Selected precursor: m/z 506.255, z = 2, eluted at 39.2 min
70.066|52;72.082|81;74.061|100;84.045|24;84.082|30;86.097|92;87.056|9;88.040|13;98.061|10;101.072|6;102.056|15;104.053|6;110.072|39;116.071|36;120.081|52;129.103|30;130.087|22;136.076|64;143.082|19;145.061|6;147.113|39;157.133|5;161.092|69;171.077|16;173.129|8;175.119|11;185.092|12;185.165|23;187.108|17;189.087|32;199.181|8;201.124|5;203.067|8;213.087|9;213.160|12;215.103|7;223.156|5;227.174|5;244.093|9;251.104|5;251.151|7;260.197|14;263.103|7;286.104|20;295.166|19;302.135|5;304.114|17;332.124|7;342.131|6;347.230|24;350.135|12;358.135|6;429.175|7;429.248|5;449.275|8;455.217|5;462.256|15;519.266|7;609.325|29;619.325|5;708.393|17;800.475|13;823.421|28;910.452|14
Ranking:
1. TSDVFDSLK | 99%
PTMs: none
Calculated mass: 1010.4920 Da
Intensity explained: 63%
Bonds covered: 8 of 8
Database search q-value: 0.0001
Assigned peaks:
72.082 Imm-V
74.061 a1
84.082 Imm-K-NH3
86.097 Imm-L/I
88.040 Imm-D
120.081 Imm-F
129.103 y1-H2O
130.087 y1-NH3
147.113 y1
161.092 a2
171.077 b2-H2O
173.129 SL-CO internal
187.108 DV-CO internal
189.087 b2
201.124 SL internal
203.067 SD internal
215.103 DV internal
260.197 y2
263.103 FD internal
286.104 b3-H2O
302.135 SDV internal
304.114 b3
332.124 FDS-H2O internal
347.230 y3
350.135 FDS internal
462.256 y4
609.325 y5
708.393 y6
823.421 y7
910.452 y8

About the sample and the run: The sample was digested using trypsin. Fragmented using HCD.